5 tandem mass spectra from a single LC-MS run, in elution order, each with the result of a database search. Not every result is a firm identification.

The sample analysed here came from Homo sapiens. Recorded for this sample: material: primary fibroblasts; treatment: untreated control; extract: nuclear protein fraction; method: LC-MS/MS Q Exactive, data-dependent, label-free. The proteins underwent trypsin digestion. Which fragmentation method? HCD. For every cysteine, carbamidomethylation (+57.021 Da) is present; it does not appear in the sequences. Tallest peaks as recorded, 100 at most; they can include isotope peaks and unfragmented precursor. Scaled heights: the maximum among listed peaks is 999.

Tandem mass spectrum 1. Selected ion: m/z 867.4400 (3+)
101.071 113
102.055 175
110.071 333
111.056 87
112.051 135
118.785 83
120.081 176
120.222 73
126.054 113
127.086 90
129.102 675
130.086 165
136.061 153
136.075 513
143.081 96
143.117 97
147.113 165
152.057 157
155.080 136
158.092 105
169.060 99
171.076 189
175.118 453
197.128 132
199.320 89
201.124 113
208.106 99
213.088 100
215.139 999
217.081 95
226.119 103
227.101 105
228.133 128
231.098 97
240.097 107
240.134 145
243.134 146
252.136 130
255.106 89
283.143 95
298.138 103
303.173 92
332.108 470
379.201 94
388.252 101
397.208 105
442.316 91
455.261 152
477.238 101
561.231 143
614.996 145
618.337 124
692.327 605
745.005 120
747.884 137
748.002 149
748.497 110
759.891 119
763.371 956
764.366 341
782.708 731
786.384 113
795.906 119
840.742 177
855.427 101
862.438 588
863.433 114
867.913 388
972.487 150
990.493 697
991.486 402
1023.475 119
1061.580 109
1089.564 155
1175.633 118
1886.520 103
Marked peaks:
175.12  y1
303.17  y2
477.24  y4
692.33  y6
763.37  y7
862.44  y8
990.49  y9
1089.56  y10
243.13  b2
618.34  b11++
158.09  y1-NH3
972.49  y9-H2O
397.21  b4-H2O
102.06  a1
215.14  a2
201.12  internal LS
228.13  internal VQ
101.07  immonium Q
110.07  immonium H
863.43  y8 isotope
What it could be:
1) EIATLKQHLSNM(+15.99)EVQVASQSSQR (high)
Calculated monoisotopic mass: 2599.3024 Da
Mass error: -1.6 ppm
Taxon: Homo sapiens

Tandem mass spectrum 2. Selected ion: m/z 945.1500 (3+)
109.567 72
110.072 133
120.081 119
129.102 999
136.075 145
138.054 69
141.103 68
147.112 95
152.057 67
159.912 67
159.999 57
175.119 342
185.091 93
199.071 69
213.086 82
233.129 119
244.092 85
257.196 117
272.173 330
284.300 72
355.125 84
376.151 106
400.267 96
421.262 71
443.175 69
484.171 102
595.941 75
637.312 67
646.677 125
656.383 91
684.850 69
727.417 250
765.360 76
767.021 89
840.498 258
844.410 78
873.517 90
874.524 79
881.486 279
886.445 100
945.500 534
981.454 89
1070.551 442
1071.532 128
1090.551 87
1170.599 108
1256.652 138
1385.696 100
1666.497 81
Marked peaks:
175.12  y1
272.17  y2
400.27  y3
656.38  y5
727.42  y6
840.50  y7
1070.55  y9
1256.65  y11
1385.70  y12
257.20  b2
129.10  b2++
873.52  b7
684.85  y12-NH3++
185.09  internal PD-CO
213.09  internal PD
376.15  internal PDY
136.08  immonium Y
874.52  b7 isotope
What it could be:
1) KKKPDYLPYAEDESVDDLAQQKPR (high)
Calculated monoisotopic mass: 2832.4294 Da
Mass error: -0.4 ppm
Taxon: Homo sapiens

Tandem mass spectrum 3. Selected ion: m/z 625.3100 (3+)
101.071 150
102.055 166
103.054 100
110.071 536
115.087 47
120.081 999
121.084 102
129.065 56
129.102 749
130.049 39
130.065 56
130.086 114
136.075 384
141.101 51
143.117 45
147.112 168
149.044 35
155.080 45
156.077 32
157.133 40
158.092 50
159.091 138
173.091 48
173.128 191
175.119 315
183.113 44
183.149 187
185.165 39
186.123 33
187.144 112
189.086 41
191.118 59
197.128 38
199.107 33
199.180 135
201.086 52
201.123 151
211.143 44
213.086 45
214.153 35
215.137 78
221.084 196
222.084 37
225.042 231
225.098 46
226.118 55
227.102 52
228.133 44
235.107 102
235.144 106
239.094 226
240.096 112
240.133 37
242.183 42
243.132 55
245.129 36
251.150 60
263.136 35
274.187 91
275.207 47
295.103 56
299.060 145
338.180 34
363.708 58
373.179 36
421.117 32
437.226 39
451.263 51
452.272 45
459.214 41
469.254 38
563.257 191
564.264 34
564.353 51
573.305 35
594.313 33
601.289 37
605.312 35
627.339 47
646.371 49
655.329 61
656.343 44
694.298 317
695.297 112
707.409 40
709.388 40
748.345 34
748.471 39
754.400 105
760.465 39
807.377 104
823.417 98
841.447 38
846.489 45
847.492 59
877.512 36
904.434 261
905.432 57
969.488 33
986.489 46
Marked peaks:
175.12  y1
274.19  y2
563.26  y4
694.30  y5
807.38  y6
904.43  y7
469.25  b4
655.33  b5
754.40  b6
969.49  b8
158.09  y1-NH3
601.29  y10-NH3++
823.42  b7-H2O
191.12  a2
627.34  a5
421.12  internal MCE
437.23  internal IHW
101.07  immonium Q
102.06  immonium E
110.07  immonium H
120.08  immonium F
159.09  immonium W
121.08  immonium F isotope
564.26  y4 isotope
695.30  y5 isotope
905.43  y7 isotope
What it could be:
1) AFIHWVSQPLMCEVR picked at isotope +1 (moderate)
2) AFIHWVSQ(+0.98)PLMCEVR (very low)
Either deamidation, or the instrument picked a heavier isotope.
Taxon: Homo sapiens

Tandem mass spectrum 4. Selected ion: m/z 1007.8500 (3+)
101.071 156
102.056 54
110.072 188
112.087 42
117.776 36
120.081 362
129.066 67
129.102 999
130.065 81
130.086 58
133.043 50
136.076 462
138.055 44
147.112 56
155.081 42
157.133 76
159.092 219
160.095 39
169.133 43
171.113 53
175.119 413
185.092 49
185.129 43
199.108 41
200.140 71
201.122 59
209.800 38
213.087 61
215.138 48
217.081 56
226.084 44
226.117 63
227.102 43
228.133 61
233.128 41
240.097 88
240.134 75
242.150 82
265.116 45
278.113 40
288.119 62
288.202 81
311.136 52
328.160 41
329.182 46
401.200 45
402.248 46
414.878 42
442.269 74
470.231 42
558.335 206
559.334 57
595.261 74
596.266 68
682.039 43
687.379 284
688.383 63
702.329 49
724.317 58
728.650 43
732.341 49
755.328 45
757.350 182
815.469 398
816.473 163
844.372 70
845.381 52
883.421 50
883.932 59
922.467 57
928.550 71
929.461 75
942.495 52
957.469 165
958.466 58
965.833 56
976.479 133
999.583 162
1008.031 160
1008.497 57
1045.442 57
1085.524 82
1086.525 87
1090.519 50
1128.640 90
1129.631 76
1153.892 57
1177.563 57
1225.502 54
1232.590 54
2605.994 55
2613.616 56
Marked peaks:
175.12  y1
288.20  y2
402.25  y3
558.34  y5
687.38  y6
815.47  y7
928.55  y8
999.58  y9
1128.64  y10
976.48  y17++
185.13  b2
442.27  b4
157.13  a2
288.12  internal TDA
329.18  internal NIT
401.20  internal ITDA
102.06  immonium E
112.09  immonium R-NH3
136.08  immonium Y
159.09  immonium W
160.10  immonium W isotope
559.33  y5 isotope
688.38  y6 isotope
816.47  y7 isotope
What it could be:
1) ALKENITDAIWGSESNYEAIKEGVNIR picked at isotope +1 (high)
Calculated monoisotopic mass: 3019.5251 Da
Taxon: Homo sapiens

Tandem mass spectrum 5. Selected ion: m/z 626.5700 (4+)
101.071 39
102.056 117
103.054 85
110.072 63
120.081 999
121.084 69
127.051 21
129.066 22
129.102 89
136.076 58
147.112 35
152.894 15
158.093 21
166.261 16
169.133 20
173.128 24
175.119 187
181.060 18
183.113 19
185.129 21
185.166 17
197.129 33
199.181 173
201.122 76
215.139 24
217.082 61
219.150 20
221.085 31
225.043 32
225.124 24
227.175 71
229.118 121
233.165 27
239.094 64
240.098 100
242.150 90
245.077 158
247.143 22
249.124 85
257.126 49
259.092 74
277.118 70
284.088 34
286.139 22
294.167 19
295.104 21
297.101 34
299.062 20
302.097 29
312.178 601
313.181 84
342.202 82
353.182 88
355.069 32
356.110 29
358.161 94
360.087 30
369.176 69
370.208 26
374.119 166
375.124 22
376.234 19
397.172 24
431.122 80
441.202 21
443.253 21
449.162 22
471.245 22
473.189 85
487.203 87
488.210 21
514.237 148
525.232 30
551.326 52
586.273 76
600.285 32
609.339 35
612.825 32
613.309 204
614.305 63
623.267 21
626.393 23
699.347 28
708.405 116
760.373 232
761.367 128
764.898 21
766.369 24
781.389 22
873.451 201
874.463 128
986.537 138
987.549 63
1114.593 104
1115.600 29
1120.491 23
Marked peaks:
175.12  y1
312.18  y2
514.24  y4
613.31  y5
760.37  y6
873.45  y7
986.54  y8
1114.59  y9
227.18  b2
342.20  b3
471.25  b4
600.29  b5
699.35  b6
158.09  y1-NH3
294.17  y2-H2O
612.83  y10-H2O++
199.18  a2
443.25  a4
201.12  internal LD-CO
217.08  internal DE-CO
219.15  internal VF-CO
229.12  internal LD
242.15  internal IQ
245.08  internal DE
247.14  internal VF
249.12  internal FE-CO
257.13  internal QQ
259.09  internal EE
277.12  internal FE
284.09  internal EGD-H2O
286.14  internal GDI
302.10  internal EGD
356.11  internal DEE-H2O
358.16  internal LDE
370.21  internal IQQ
374.12  internal DEE
473.19  internal DEEV
487.20  internal LDEE
101.07  immonium Q
102.06  immonium E
110.07  immonium H
120.08  immonium F
121.08  immonium F isotope
313.18  y2 isotope
375.12  internal DEE isotope
488.21  internal LDEE isotope
987.55  y8 isotope
1115.60  y9 isotope
What it could be:
1) ILDEEVFEGDIQQLLFVSDHR picked at isotope +1 (high)
Calculated monoisotopic mass: 2501.2438 Da
Taxon: Homo sapiens